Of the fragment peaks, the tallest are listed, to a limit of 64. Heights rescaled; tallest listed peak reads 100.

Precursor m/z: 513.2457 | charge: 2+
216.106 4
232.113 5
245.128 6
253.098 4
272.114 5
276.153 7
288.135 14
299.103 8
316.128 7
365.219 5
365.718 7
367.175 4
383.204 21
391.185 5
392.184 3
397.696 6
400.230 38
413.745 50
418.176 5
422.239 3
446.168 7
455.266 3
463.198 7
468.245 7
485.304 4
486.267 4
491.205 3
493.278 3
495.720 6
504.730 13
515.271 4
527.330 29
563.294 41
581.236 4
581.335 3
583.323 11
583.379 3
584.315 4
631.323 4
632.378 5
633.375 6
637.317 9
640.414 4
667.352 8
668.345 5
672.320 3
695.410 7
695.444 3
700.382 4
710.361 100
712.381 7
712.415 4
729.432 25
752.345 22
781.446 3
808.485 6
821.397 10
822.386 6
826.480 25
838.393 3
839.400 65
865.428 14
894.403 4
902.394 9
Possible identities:
#1 WEFYPQR: high
Matched intensity: 45%; Backbone bonds with an ion: 4 of 6; Order not shown by the fragments: P5-R7
Assignments:
| m/z | ion |
|---|---|
| 288.135 | a2 |
| 316.128 | b2 |
| 383.204 | y3-NH3 |
| 400.230 | y3 |
| 463.198 | b3 |
| 504.730 | prec-NH3++ |
| 563.294 | y4 |
| 710.361 | y5 |
| 821.397 | y6-H2O |
| 822.386 | y6-NH3 |
| 839.400 | y6 |

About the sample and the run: The sample material stems from Phocaeicola dorei CL02T00C15. Conditions of this sample: strain: CL02T00C15; medium: SAB+ broth. Digest: trypsin. The mass spectrometer used for acquisition was timsTOF Pro.